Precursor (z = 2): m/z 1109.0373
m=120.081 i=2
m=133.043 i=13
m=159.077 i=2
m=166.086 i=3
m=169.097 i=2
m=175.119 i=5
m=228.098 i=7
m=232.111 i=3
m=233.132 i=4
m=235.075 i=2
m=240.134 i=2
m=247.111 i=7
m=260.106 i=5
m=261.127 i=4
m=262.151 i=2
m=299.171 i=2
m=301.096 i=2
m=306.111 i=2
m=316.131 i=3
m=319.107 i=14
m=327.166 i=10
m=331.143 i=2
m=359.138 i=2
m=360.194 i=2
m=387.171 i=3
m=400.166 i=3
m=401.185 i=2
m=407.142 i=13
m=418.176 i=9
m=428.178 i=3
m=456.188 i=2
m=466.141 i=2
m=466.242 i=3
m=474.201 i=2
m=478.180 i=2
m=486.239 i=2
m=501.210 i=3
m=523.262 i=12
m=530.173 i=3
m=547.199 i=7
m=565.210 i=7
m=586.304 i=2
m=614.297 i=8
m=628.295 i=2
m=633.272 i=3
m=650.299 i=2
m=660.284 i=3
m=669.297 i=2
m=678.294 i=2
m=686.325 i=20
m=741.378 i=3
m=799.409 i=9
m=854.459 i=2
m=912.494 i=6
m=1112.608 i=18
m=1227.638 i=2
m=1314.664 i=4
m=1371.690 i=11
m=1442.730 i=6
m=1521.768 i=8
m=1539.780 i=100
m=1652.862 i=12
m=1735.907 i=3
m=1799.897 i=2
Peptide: SAC[Carbamidomethyl]VM[Oxidation]LPAGSDSLLIYGGFSR [0.99]
Formula: C96H153N25O31S2; Monoisotopic mass: 2216.0606 Da; Precursor mass error: -0.2 ppm; Matched intensity: 86%; Backbone bonds with an ion: 17 of 20; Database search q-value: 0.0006; Residues whose order the peaks leave open: S1-A2, S12-L13, G18-F19
Annotation:
y(1)	175.119
y(2)	262.151
y(4)	466.242
y(5)	523.262
y(6)	686.325
y(7)	799.409
y(8)	912.494
y(10)	1112.608
y(11)	1227.638
y(12)	1314.664
y(13)	1371.690
y(14)	1442.730
y(15)	1539.780
y(16)	1652.862
y(17)	1799.897
b(2)	159.077
b(3)	319.107
b(4)	418.176
b(5)	565.210
b(6)	678.294
y(6)-NH3	669.297
y(15)-H2O	1521.768
y(17)-CH4SO	1735.907
b(3)-H2O	301.096
b(4)-H2O	400.166
b(5)-CH4SO	501.210
b(5)-H2O	547.199
b(6)-CH4SO	614.297
b(6)-H2O	660.284
a(6)	650.299
PA internal	169.097
C[Carbamidomethyl]V-CO internal	232.111
M[Oxidation]L-CO internal	233.132
VM[Oxidation] internal	247.111
C[Carbamidomethyl]V internal	260.106
M[Oxidation]L internal	261.127
AC[Carbamidomethyl]V internal	331.143
VM[Oxidation]L internal	360.194
C[Carbamidomethyl]VM[Oxidation] internal	407.142
PAGSD internal	428.178
AC[Carbamidomethyl]VM[Oxidation] internal	478.180
imm(F)	120.081
imm(C(cam))	133.043

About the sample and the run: The study covers Spodoptera frugiperda and Trichoplusia ni. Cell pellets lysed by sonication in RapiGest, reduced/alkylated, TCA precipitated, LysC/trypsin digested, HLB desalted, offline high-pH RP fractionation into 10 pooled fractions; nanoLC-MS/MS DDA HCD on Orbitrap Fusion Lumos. The sample: strain: Sf21; material: cells; extract: tryptic peptides, high pH reversed-phase prefractionated; method: MaxQuant Andromeda peak list, HCD FTMS. The peptides result from digestion with trypsin. Multiply charged fragments may be listed at their singly charged m/z, since the data were charge-deconvoluted.